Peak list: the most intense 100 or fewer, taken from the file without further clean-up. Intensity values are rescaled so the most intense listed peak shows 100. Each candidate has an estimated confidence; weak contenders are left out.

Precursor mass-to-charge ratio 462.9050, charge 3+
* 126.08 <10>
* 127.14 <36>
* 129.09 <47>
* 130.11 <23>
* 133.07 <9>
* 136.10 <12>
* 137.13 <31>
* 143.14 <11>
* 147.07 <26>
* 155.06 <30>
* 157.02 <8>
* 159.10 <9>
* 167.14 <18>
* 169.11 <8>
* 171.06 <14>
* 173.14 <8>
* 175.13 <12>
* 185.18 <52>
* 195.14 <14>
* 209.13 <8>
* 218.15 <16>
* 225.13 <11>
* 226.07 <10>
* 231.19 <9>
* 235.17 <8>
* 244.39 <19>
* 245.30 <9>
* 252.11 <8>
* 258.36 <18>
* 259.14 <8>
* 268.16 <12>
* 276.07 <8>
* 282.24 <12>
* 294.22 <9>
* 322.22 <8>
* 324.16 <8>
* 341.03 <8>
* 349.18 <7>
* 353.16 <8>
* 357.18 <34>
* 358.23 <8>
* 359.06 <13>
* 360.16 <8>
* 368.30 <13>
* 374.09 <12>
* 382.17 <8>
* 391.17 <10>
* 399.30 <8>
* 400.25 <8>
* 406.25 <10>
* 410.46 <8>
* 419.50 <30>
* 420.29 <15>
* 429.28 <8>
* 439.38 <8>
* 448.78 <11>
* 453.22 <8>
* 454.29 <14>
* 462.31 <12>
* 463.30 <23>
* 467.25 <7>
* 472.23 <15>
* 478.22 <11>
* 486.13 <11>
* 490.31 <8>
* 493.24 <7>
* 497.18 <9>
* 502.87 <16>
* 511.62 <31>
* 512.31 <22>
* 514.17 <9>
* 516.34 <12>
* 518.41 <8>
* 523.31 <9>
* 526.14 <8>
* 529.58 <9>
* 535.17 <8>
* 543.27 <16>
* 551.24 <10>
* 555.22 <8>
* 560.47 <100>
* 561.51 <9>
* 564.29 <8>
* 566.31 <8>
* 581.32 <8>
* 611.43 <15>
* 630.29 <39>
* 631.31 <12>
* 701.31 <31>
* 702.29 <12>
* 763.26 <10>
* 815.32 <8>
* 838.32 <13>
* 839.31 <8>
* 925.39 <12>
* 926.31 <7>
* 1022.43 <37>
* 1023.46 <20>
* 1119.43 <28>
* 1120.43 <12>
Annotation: 185.18 [y1 +R[+10.0083]], 357.18 [y3 +AT], 472.23 [y4 +D], 543.27 [y5 +A], 630.29 [y6 +S], 701.31 [y7 +A], 838.32 [y8 +H], 925.39 [y9 +S], 1022.43 [y10 +P], 511.62 [y10^2+], 1119.43 [y11 +P], 560.47 [y11^2+], 171.06 [b2 +LG], 268.16 [b3 +P], 526.14 [y5-NH3], 143.14 [a2], 551.24 [b12^2+ or y11-H2O^2+], 358.23 [y3 M+1], 631.31 [y6 M+1], 702.29 [y7 M+1], 839.31 [y8 M+1], 926.31 [y9 M+1], 1023.46 [y10 M+1], 1120.43 [y11 M+1]
Likeliest peptide: LGPPPSHASADATR[+10.0083]
Certainty: 99%
Mods: a heavy SILAC label on R14 | Chemical formula: C52[13C]6H93N15[15N]4O20 | Precursor error: +0.3 ppm | Explained intensity: 36% | Bonds covered: 11 of 13 | Protein: PWWP domain-containing DNA repair factor 3A (PWWP3A, Q2TAK8) | Residues whose order the peaks leave open: L1-G2, A12-T13

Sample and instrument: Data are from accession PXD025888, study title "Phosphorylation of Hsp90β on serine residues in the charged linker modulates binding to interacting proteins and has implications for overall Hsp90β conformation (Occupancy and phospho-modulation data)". The sample was taken from Homo sapiens. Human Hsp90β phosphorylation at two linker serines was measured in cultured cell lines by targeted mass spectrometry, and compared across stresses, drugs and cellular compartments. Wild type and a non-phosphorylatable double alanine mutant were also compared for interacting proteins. Run on Orbitrap Fusion. MS2 resolution: low (0.5 m/z tolerance).